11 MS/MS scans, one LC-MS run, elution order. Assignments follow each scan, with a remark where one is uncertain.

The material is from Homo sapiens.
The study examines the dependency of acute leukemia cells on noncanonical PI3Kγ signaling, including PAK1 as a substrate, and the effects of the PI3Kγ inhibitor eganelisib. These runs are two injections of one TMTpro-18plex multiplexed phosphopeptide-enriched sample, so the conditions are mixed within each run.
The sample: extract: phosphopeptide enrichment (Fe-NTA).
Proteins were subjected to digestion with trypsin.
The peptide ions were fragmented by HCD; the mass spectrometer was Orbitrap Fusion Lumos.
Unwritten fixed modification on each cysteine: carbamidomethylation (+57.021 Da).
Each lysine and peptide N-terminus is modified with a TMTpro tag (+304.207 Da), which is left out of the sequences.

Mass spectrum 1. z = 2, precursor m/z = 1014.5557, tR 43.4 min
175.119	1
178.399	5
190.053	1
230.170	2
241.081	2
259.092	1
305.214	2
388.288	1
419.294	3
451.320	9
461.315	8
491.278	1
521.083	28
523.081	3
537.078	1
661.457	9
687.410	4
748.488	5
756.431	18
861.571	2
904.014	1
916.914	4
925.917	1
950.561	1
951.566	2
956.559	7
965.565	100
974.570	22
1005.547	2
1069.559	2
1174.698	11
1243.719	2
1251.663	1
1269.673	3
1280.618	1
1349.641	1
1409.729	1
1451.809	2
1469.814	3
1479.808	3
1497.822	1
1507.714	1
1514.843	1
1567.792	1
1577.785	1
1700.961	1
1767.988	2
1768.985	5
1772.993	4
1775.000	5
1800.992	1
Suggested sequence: RPES(ph)PSEISPIK [confident]
Chemical formula: C74[13C]14H149N18[15N]4O29P
Peak labels: whole tag = 305.214, y1 = 451.320, b1 = 461.315, y3 = 661.457, b3 = 687.410, y4 = 748.488, b4-H3PO4 = 756.431, y5 = 861.571, prec-H3PO4(2+) = 965.565, prec-H2O(2+) = 1005.547, b7-H3PO4 = 1069.559, y8 = 1174.698, y9-H3PO4 = 1243.719, b9-H3PO4 = 1269.673, b8 = 1280.618, b9-H2O = 1349.641, y11-H3PO4 = 1469.814, b11-H3PO4 = 1479.808, y11 = 1567.792, b11 = 1577.785

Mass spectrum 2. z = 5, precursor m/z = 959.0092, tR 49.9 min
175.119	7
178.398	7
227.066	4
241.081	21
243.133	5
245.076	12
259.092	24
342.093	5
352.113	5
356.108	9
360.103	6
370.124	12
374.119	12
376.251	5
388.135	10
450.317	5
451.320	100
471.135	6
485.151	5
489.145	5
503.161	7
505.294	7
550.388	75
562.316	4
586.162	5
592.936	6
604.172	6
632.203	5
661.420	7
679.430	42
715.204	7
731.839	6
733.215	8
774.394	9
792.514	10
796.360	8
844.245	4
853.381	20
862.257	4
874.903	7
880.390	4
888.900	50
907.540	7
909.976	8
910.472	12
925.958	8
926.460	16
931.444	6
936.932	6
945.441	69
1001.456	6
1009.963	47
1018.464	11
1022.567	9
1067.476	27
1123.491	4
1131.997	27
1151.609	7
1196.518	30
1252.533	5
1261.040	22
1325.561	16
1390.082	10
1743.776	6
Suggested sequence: unidentified

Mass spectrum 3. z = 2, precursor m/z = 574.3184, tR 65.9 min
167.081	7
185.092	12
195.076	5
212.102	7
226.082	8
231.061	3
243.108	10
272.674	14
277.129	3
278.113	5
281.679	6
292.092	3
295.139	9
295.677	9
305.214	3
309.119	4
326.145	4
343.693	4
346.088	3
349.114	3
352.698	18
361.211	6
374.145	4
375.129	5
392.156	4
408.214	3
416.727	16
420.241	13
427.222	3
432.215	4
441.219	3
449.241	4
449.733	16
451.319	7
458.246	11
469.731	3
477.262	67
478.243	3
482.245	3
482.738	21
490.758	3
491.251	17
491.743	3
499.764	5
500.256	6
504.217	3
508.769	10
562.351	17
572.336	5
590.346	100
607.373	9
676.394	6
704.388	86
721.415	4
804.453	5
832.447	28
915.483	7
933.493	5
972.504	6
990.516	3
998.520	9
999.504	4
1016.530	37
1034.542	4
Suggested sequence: unidentified

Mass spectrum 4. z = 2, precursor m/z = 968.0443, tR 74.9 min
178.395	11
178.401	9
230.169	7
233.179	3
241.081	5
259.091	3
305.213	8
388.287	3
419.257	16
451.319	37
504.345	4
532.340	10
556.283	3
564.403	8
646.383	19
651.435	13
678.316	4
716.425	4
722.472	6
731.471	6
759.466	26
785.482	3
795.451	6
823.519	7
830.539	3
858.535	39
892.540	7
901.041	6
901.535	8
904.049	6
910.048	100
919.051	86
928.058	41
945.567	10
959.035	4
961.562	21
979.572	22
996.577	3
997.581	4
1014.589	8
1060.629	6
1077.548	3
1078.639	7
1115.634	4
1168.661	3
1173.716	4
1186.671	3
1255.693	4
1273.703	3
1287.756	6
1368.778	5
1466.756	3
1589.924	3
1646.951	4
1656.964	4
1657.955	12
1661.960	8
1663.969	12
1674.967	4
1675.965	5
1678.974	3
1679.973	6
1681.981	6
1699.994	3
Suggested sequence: NLNLVSS(ph)TASIK [confident]
Chemical formula: C69[13C]14H146N17[15N]4O28P
Peak labels: whole tag = 305.213, b1 = 419.257, y1 = 451.319, a2 = 504.345, b2 = 532.340, y2 = 564.403, b3 = 646.383, y3 = 651.435, y4 = 722.472, a4 = 731.471, b4 = 759.466, y5 = 823.519, a5 = 830.539, b5 = 858.535, y6-H3PO4 = 892.540, prec-H3PO4(2+) = 919.051, b6 = 945.567, prec-H2O(2+) = 959.035, y7-H3PO4 = 979.572, b7-H3PO4 = 1014.589, y7 = 1077.548, y8-H3PO4 = 1078.639, b8-H3PO4 = 1115.634, b9-H3PO4 = 1186.671, b10-H3PO4 = 1273.703, b11-H2O = 1466.756

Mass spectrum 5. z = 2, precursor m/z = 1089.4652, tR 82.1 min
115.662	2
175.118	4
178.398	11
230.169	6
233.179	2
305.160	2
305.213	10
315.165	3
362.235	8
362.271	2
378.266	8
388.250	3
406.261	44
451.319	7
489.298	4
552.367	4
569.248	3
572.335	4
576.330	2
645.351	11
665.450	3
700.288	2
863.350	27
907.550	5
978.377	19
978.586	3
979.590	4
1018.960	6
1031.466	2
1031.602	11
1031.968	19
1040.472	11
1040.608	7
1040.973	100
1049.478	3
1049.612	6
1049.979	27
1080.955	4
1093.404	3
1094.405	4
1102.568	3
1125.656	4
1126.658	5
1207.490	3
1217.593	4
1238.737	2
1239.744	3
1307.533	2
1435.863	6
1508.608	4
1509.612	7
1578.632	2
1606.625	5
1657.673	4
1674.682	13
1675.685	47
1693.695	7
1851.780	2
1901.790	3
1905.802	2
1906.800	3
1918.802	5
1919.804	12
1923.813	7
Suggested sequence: TPS(ph)SNTLDDYMSCFR [fairly confident]
Chemical formula: C82[13C]7H138N21[15N]2O34PS2
Peak labels: y1 = 175.118, y2-NH3 = 305.160, whole tag = 305.213, a1 = 378.266, b1 = 406.261, y4 = 569.248, b3-H3PO4 = 572.335, y5 = 700.288, y6 = 863.350, y7 = 978.377, prec-H3PO4(2+) = 1040.472, prec-NH3(2+) = 1080.955, y8 = 1093.404, b8-H3PO4 = 1102.568, b9-H3PO4 = 1217.593, y10 = 1307.533, y12 = 1508.608, y12+i = 1509.612, y14-H3PO4 = 1674.682

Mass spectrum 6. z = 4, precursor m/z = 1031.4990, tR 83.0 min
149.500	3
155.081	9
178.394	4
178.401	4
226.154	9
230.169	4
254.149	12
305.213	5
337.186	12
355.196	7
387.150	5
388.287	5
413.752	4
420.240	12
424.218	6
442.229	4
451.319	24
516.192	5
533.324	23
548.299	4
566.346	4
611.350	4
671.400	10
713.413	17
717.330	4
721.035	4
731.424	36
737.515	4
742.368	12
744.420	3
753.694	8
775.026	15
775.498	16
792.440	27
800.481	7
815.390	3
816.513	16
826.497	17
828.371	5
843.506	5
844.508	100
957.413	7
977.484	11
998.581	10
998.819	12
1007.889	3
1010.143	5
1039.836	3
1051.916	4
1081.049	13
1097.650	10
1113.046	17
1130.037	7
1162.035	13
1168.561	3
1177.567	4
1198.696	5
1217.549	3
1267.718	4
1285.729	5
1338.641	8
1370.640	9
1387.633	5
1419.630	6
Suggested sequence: DLPTIPGVTSPSSDEPPM(ox)EASQSHLRNS(ph)PEDK [leaning]; else DLPTIPGVTSPSSDEPPM(ox)EASQS(ph)HLRNSPEDK [doubtful]; else DLPTIPGVTSPSSDEPPM(ox)EAS(ph)QSHLRNSPEDK [doubtful]
Peak labels (top candidate): int PG = 155.081, int PGV = 254.149, whole tag = 305.213, int PGVT = 355.196, int PSSD = 387.150, b1 = 420.240, int PGVTS = 442.229, y1 = 451.319, int PSSDE = 516.192, b2 = 533.324, y2 = 566.346, b4-H2O = 713.413, b4 = 731.424, y17(3+) = 775.026, y4 = 792.440, a5 = 816.513, b5-H2O = 826.497, b5 = 844.508, b7 = 998.581, b8 = 1097.650, y17-H3PO4(2+) = 1113.046, y17-CH4SO(2+) = 1130.037, y17(2+) = 1162.035, y18-H3PO4(2+) = 1177.567, b9 = 1198.696, y18-H2O(2+) = 1217.549, b10-H2O = 1267.718, b10 = 1285.729, y22-H3PO4(2+) = 1370.640, y22-CH4SO(2+) = 1387.633, y22(2+) = 1419.630

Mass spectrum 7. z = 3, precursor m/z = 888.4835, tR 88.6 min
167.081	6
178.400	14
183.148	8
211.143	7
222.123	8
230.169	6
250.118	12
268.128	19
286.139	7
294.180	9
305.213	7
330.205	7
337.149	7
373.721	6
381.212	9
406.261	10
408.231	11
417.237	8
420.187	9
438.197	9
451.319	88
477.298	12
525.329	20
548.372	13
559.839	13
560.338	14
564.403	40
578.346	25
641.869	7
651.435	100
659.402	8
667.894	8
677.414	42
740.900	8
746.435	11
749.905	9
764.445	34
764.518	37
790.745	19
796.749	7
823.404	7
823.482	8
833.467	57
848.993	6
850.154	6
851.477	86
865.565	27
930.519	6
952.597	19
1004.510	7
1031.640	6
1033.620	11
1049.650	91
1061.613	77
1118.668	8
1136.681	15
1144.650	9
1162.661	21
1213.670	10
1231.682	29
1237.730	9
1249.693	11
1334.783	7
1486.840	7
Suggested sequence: TATVSSPLTS(ph)PTSPSTLSLK [fairly confident]
Chemical formula: C101[13C]14H198N23[15N]4O41P
Peak labels: int PL-CO = 183.148, int PL = 211.143, int PTS-H2O = 268.128, int PTS = 286.139, whole tag = 305.213, b1 = 406.261, y1 = 451.319, b2 = 477.298, y7(2+) = 525.329, y8-H2O(2+) = 559.839, b3-H2O = 560.338, y2 = 564.403, b3 = 578.346, y3 = 651.435, b4-H2O = 659.402, y10(2+) = 667.894, b4 = 677.414, b5-H2O = 746.435, b5 = 764.445, y4 = 764.518, a6 = 823.482, b6-H2O = 833.467, b6 = 851.477, y5 = 865.565, b7-H2O = 930.519, y6 = 952.597, y7-H2O = 1031.640, a8 = 1033.620, y7 = 1049.650, b8 = 1061.613, y8-H2O = 1118.668, y8 = 1136.681, b9-H2O = 1144.650, b9 = 1162.661, b10-H3PO4 = 1231.682, y9 = 1237.730, y10 = 1334.783

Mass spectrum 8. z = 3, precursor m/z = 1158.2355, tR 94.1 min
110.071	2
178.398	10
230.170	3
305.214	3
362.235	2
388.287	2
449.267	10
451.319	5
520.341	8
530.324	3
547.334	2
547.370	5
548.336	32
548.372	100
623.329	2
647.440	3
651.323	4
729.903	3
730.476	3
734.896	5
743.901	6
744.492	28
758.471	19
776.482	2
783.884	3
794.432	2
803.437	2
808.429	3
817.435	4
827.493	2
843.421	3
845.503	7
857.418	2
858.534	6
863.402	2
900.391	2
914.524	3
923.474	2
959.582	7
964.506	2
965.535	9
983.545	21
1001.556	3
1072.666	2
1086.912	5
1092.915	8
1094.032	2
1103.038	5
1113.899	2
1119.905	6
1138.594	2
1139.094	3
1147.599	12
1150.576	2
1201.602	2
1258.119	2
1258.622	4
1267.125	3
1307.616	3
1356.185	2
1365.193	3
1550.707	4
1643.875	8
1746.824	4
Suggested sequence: GSVPLSSS(ph)PPAT(ph)HFPDETEITNPVPK [leaning]; else GSVPLSS(ph)S(ph)PPATHFPDETEITNPVPK [doubtful]; else GSVPLSS(ph)SPPAT(ph)HFPDETEITNPVPK [doubtful]
Peak labels (top candidate): Imm-H = 110.071, whole tag = 305.214, b1 = 362.235, b2 = 449.267, y1 = 451.319, a3 = 520.341, b3-H2O = 530.324, b3 = 548.336, y2 = 548.372, y3 = 647.440, a5 = 730.476, y4 = 744.492, b5 = 758.471, b6-H2O = 827.493, b6 = 845.503, y5 = 858.534, b7-H2O = 914.524, y6 = 959.582, y14(2+) = 964.506, b8-H3PO4 = 1001.556, y7 = 1072.666, y18-H3PO4(2+) = 1138.594, y18-H3PO4(2+)+i = 1139.094, y12 = 1643.875

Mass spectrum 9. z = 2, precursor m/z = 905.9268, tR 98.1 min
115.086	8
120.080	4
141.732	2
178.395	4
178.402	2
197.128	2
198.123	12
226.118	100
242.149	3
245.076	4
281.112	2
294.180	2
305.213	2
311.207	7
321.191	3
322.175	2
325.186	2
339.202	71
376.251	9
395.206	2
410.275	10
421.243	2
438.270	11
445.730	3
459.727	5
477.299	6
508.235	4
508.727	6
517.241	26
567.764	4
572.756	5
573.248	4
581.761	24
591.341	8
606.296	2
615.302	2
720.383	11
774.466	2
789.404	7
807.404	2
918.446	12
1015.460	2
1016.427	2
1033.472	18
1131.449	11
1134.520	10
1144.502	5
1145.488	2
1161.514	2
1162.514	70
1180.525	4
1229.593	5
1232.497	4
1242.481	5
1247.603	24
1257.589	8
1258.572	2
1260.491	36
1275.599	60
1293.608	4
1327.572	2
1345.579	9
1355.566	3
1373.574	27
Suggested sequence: unassigned

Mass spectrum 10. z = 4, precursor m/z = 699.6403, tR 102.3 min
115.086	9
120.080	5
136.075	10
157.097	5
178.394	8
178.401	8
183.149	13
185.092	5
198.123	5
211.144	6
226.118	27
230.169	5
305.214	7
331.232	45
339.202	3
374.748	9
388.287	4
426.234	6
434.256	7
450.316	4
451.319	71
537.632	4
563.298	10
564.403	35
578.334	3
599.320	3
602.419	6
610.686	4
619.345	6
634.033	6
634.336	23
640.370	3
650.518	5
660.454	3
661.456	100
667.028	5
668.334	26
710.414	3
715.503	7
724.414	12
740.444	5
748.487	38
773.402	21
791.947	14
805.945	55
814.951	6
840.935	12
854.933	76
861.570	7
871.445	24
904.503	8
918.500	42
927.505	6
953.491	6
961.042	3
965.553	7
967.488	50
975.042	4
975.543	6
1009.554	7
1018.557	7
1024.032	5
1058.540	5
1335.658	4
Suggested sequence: EEAPAS(ph)PLRPLYPQISPLK as its M+1 isotope [fairly confident]
Chemical formula: C113[13C]14H207N26[15N]4O37P
Peak labels: Imm-Y = 136.075, int SP-CO = 157.097, int PL-CO = 183.149, int SP = 185.092, int PQ-CO = 198.123, int PL = 211.144, int PQ = 226.118, whole tag = 305.214, y3(2+) = 331.232, int PQI = 339.202, y4(2+) = 374.748, int PQIS = 426.234, b1 = 434.256, y1 = 451.319, b2 = 563.298, y2 = 564.403, int PLYPQ = 599.320, b9-H3PO4(2+) = 619.345, b3 = 634.336, y3 = 661.456, b9(2+) = 668.334, b11-H3PO4(2+) = 724.414, int PLRPLY = 740.444, y4 = 748.487, b11(2+) = 773.402, b12-H3PO4(2+) = 805.945, b12(2+) = 854.933, y5 = 861.570, b6-H3PO4 = 871.445, b14-H3PO4(2+) = 918.500, b14(2+) = 967.488, b15-H3PO4(2+) = 975.042, b15-H3PO4(2+)+i = 975.543, b16-H3PO4(2+) = 1018.557, b15(2+) = 1024.032, b16-H2O(2+) = 1058.540, b9 = 1335.658

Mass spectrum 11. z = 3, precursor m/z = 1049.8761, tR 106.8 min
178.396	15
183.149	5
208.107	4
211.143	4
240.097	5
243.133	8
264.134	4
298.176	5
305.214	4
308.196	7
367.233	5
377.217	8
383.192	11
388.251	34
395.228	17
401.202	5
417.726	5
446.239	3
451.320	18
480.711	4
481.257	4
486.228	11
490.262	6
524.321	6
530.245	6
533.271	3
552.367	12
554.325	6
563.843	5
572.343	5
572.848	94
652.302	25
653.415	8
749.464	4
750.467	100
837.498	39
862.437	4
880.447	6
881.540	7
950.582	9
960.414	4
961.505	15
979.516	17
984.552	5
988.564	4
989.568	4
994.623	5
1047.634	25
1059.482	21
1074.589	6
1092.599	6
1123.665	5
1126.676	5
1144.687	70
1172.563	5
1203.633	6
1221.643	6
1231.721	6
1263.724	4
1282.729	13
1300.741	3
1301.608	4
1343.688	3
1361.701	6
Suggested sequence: T(ph)PS(ph)PLVLEGTIEQSSPPLSPTTK [confident]
Chemical formula: C121[13C]14H227N27[15N]4O49P2
Peak labels: int PL-CO = 183.149, int PL = 211.143, int LE = 243.133, int PLS = 298.176, whole tag = 305.214, int PPL = 308.196, int SPPL = 395.228, int LEGT = 401.202, y1 = 451.320, b1 = 486.228, y7(2+) = 524.321, y2 = 552.367, y8-H2O(2+) = 563.843, y8(2+) = 572.848, b3-H3PO4 = 652.302, y3 = 653.415, y4 = 750.467, y5 = 837.498, b5-H3PO4 = 862.437, y6 = 950.582, b5 = 960.414, b6-H3PO4 = 961.505, y16-H2O(2+) = 979.516, y7 = 1047.634, b6 = 1059.482, b7-H3PO4 = 1074.589, y8-H2O = 1126.676, y8 = 1144.687, b7 = 1172.563, b8-H3PO4 = 1203.633, y9 = 1231.721, y10-H2O = 1300.741, b8 = 1301.608, b10-H3PO4 = 1361.701